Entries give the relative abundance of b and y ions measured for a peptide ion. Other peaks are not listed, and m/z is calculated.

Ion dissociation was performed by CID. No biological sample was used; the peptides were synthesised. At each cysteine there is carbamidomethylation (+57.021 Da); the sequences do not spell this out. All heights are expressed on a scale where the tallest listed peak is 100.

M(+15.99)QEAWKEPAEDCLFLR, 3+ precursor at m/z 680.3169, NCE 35
218.139 1 y3^2
276.101 13 b2
288.203 8 y2
354.697 1 y5^2
395.681 3 b6^2
405.144 15 b3
412.210 3 y6^2
435.271 19 y3
460.203 9 b7^2
476.181 15 b4
476.731 2 y7^2
508.729 12 b8^2
544.247 8 b9^2
548.355 13 y4
560.776 75 y9^2
608.769 11 b10^2
625.298 7 y10^2
662.260 58 b5
666.282 8 b11^2
689.345 21 y11^2
708.386 18 y5
746.298 4 b12^2
782.385 56 y12^2
790.355 5 b6
802.840 2 b13^2
817.903 85 y13^2
823.413 30 y6
876.374 5 b14^2
882.425 100 y14^2
919.398 27 b7
932.916 5 b15^2
946.454 9 y15^2
952.456 25 y7
1016.451 1 b8
1023.493 8 y8
1087.488 3 b9
1120.546 28 y9
1216.530 3 b10
1249.588 6 y10
1331.557 1 b11
1377.683 1 y11
1634.800 1 y13

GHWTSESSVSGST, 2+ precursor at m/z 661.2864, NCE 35
195.088 3 b2
207.098 3 y2
264.119 3 y3
351.151 23 y4
381.167 10 b3
393.164 1 b7^2
450.219 11 y5
482.215 15 b4
486.215 5 b9^2
529.731 6 b10^2
537.251 19 y6
558.241 15 b11^2
569.247 7 b5
601.757 83 b12^2
624.284 24 y7
632.776 1 y12^2
698.289 28 b6
753.326 7 y8
785.321 18 b7
840.358 10 y9
872.353 13 b8
941.406 5 y10
971.422 100 b9
1058.454 42 b10
1115.475 28 b11
1127.485 5 y11
1202.507 6 b12

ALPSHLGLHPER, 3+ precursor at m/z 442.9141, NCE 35
175.119 8 y1
185.128 100 b2
201.111 18 y3^2
269.640 9 y4^2
282.181 1 b3
304.162 3 y2
310.182 1 b6^2
326.182 5 y5^2
338.692 1 b7^2
354.693 12 y6^2
369.213 6 b4
395.235 1 b8^2
401.214 38 y3
411.235 17 y7^2
463.764 25 b9^2
479.764 61 y8^2
506.272 8 b5
512.290 1 b10^2
523.281 54 y9^2
538.273 11 y4
576.812 7 b11^2
619.356 4 b6
628.349 3 y11^2
651.357 1 y5
676.378 1 b7
708.379 12 y6
789.462 2 b8
821.463 5 y7
926.521 1 b9
958.522 1 y8

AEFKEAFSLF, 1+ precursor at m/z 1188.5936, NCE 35
348.155 1 b3
366.202 1 y3
476.250 8 b4
513.271 1 y4
584.308 1 y5
605.293 13 b5
676.330 28 b6
713.350 1 y6
823.398 61 b7
841.445 9 y7
910.430 23 b8
988.514 31 y8
1023.515 100 b9
1117.556 1 y9

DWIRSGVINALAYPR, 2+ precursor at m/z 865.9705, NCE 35
272.172 1 y2
302.114 1 b2
415.198 1 b3
435.235 2 y3
464.256 1 b8^2
506.272 1 y4
521.277 1 b9^2
537.309 1 y10^2
556.796 2 b10^2
571.299 2 b4
613.338 1 b11^2
619.356 1 y5
648.857 1 b12^2
658.875 2 y12^2
690.393 2 y6
715.352 4 b6
715.417 4 y13^2
804.436 3 y7
808.457 100 y14^2
814.421 1 b7
917.520 5 y8
927.505 1 b8
1016.589 2 y9
1041.548 1 b9
1073.610 6 y10
1112.585 2 b10
1160.642 14 y11
1225.669 2 b11
1296.706 5 b12
1316.743 1 y12
1429.827 1 y13
1459.769 5 b13
1556.822 1 b14